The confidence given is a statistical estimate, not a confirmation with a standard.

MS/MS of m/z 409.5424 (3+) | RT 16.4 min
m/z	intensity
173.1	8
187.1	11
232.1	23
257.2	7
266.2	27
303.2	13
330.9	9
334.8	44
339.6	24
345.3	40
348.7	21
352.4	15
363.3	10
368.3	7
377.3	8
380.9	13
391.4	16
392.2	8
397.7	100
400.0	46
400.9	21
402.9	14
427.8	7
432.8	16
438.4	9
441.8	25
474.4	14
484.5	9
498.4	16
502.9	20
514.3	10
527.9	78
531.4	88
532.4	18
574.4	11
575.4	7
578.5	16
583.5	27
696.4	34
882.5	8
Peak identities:
y2 232.1
y3 345.3
y4 474.4
y5 531.4
y5^2+ 266.2
y10^2+ 527.9
y10^3+ 352.4
y11^2+ 578.5
b2 173.1
b7 696.4
b7^2+ 348.7
b8^2+ 377.3
b9 882.5
b9^2+ 441.8
b10^2+ 498.4
y5-NH3 514.3
b8-H2O^2+ 368.3
b9-H2O^2+ 432.8
y5 isotope 532.4
Sequence: ATTHEGVGEIGR
Probability: 0.99
Chemical formula: C50H83N17O19 | Mass error: +0.2 ppm | Bonds covered: 6 of 11 | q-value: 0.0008 | Precursor neutral mass: 1225.605 Da

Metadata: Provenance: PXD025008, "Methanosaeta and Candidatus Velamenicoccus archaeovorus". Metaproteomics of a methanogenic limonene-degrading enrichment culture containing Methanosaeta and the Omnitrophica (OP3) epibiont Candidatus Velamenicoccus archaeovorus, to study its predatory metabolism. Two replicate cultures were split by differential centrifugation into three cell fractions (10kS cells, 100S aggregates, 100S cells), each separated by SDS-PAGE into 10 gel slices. Sample details: run type: fraction series; organism: Methanosaeta and Candidatus Velamenicoccus archaeovorus (enrichment culture); material: cells; medium: methanogenic medium with limonene as carbon source; fraction: gel slice 10. For digestion, trypsin was used. Setup: LTQ Orbitrap Velos, CID. Fragments were measured at unit resolution, so match them within 0.5 m/z.